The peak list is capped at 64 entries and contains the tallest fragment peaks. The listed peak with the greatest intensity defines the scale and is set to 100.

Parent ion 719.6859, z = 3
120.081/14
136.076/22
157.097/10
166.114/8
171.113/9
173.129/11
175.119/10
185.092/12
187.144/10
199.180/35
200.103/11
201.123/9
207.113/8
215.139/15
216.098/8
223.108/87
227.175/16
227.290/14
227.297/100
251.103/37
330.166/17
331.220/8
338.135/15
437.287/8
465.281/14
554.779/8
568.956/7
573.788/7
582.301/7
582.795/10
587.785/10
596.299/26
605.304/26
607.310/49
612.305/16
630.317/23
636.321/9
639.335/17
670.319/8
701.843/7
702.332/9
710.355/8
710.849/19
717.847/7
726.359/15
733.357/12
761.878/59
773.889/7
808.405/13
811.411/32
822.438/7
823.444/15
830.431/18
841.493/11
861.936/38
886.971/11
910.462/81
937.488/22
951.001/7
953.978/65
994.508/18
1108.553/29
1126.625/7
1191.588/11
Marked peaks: 175.12 [y1 +R] | 331.22 [y2 +R] | 166.11 [y2²⁺] | 733.36 [y6] | 612.31 [y10²⁺] | 726.36 [y12²⁺ +LD] | 761.88 [y13²⁺ +A] | 811.41 [y14²⁺ +V] | 861.94 [y15²⁺ +T] | 910.46 [y16²⁺ +P] | 607.31 [y16³⁺] | 953.98 [y17²⁺ +S] | 636.32 [y17³⁺] | 251.10 [b2 +SY] | 338.14 [b3 +S] | 717.85 [y12-NH3²⁺] | 223.11 [a2] | 157.10 [int(SP-CO)] | 171.11 [int(VA)] | 173.13 [int(TV-CO)] | 185.09 [int(SP)] | 201.12 [int(TV)] | 136.08 [imm. Y]
Leading candidate: SYSPTVALDYVLDADTDRR
Conf.: near certain, 99%
Modifications: none
Calculated monoisotopic mass: 2156.0386 Da
Error: -1.3 ppm
Cleavages seen: 10 of 18
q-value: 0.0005
Protein match: Integrin alpha-7 (ITGA7, Q13683)
Location: 561-579
Termini: one end was not made by the enzyme
Order taken from the database: S1-Y2, L8-D9, Y10-D13, A14-D17

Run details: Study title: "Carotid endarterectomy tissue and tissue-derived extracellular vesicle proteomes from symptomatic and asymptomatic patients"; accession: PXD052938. Species of origin: Homo sapiens. The protein sample was treated with trypsin for digestion. MS instrument: Orbitrap Exploris 480 | fragmentation: HCD.